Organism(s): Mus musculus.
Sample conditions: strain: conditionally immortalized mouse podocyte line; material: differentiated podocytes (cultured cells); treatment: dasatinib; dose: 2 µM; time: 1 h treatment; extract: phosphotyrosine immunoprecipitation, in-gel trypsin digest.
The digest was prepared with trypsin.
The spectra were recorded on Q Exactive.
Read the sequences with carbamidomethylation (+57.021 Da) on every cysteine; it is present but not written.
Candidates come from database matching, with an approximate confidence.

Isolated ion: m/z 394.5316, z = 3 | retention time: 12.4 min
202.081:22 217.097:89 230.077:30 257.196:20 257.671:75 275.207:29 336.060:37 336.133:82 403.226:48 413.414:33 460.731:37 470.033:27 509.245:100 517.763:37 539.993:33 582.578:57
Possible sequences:
1) FNDGTDEKKK (prob. 90%)
Monoisotopic mass: 1180.5724 Da
Explained intensity: 53%
Backbone bonds with an ion: 4 of 9
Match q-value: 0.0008
Source protein: ATP synthase F(1) complex subunit alpha, mitochondrial (Atp5f1a, Q03265)
Position in protein: 232-241
Assignments:
202.081 22 internal-ND-CO
217.097 89 unknown
230.077 30 internal-ND
257.196 20 y2-H2O
257.671 75 y4-H2O^2
275.207 29 y2
336.060 37 unknown
336.133 82 unknown
403.226 48 y7^2
413.414 33 unknown
460.731 37 y8^2
470.033 27 unknown
509.245 100 b9-H2O^2
517.763 37 y9^2
539.993 33 unknown
582.578 57 unknown